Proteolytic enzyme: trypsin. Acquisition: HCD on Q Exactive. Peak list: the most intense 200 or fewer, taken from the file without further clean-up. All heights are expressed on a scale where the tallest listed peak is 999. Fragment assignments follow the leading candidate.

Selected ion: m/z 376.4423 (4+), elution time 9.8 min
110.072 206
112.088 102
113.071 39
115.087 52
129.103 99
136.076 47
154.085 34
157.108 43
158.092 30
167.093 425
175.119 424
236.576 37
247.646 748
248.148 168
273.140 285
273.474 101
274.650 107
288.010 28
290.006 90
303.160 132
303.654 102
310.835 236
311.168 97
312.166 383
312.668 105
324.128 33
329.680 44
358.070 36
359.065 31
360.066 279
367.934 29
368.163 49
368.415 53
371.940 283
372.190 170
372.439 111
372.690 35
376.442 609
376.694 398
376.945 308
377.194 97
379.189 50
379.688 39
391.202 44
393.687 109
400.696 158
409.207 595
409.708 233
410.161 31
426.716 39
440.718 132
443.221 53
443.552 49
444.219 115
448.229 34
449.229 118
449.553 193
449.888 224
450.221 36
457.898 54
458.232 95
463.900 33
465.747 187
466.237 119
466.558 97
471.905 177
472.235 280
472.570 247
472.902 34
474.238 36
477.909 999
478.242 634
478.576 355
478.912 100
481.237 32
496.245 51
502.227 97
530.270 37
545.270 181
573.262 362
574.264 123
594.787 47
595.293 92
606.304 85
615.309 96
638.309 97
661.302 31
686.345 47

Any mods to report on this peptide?
Reportable modification: yes; carbamidomethylation on H7.

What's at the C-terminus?
The residue is arginine (R).

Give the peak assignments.
175.119 y1+ +R
247.646 y3++ +YR
312.166 y4++ +E
409.207 y5++ +H[+57.0215]
273.140 y5+++
465.747 y6++ +I
310.835 y6+++
530.270 y7++ +E
594.787 y8++ +E
477.909 y10+++ +SR
158.092 b3++ +ASR
444.219 b4+ +E
573.262 b5+ +E
686.345 b6+ +I
440.718 b7++ +H[+57.0215]
157.108 y1-H2O+
606.304 y4-NH3+
303.160 y4-H2O++
303.654 y4-NH3++
400.696 y5-NH3++
545.270 a5+
371.940 precursor-H2O++++
372.190 precursor-NH3++++
376.442 precursor++++
324.128 int(H[+57.0215]E)
502.227 int(SREE)
110.072 immonium H
112.088 immonium R-NH3
136.076 immonium Y
248.148 y3++ M+1
273.474 y5+++ M+1
311.168 y6+++ M+1
312.668 y4++ M+1
372.439 precursor-NH3++++ M+1
372.690 precursor-NH3++++ M+2
376.694 precursor++++ M+1
376.945 precursor++++ M+2
377.194 precursor++++ M+3
409.708 y5++ M+1
478.242 y10+++ M+1
478.576 y10+++ M+2
478.912 y10+++ M+3
574.264 b5+ M+1

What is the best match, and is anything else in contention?
1) ASREEIH[+57.0215]EYRR | 90%

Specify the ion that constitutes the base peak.
The annotation at m/z 477.909 is y10+++, which stands for the last 10 residues (SREEIHEYRR), charge 3+.